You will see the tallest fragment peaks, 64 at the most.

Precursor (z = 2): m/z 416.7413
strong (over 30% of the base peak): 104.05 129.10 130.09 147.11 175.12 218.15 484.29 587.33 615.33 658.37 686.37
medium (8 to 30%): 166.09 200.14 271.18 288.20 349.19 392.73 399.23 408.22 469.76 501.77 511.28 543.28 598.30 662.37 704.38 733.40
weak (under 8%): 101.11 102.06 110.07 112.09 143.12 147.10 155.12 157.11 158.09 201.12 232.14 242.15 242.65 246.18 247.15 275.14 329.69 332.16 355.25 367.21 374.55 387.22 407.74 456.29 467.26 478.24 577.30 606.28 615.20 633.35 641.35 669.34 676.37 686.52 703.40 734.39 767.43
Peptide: RVVEMAK
Match confidence: 0.99
Alternatives: none found
Precursor error: +5.3 ppm; Explained intensity: 71%; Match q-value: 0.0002; Source protein: Dihydroprymidine dehydrogenase domain II, 4Fe-4S cluster (DEACI_4127, A0A8S0WRH5); Protein positions: 941-947; Measured neutral mass: 831.468 Da; Order not shown by the fragments: none
Annotation: 484.29 -> b4, 615.33 -> b5, 686.37 -> b6, 129.10 -> y1-H2O, 147.11 -> y1, 658.37 -> a6, 130.09 -> y1-NH3, 104.05 -> imm M, 218.15 -> y2, 587.33 -> a5, 349.19 -> y3, 408.22 -> parent-NH3++, 200.14 -> y2-H2O, 598.30 -> b5-NH3, 355.25 -> b3, 332.16 -> y3-NH3, 456.29 -> a4, 467.26 -> b4-NH3, 101.11 -> imm K, 669.34 -> b6-NH3, 201.12 -> y2-NH3, 407.74 -> parent-H2O++, 102.06 -> imm E, 577.30 -> y5, 112.09 -> imm R-NH3, 676.37 -> y6, 478.24 -> y4, 242.65 -> b4++

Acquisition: The sample material stems from Acididesulfobacillus acetoxydans. Recorded for this sample: strain: DSM 29876; material: cells; medium: anoxic basal medium with glycerol and yeast extract; time: mid-exponential phase; treatment: nitrate as electron acceptor (20 mM nitrate). The proteins underwent trypsin digestion. The peptide ions were fragmented by HCD; the mass spectrometer was Orbitrap Exploris 480.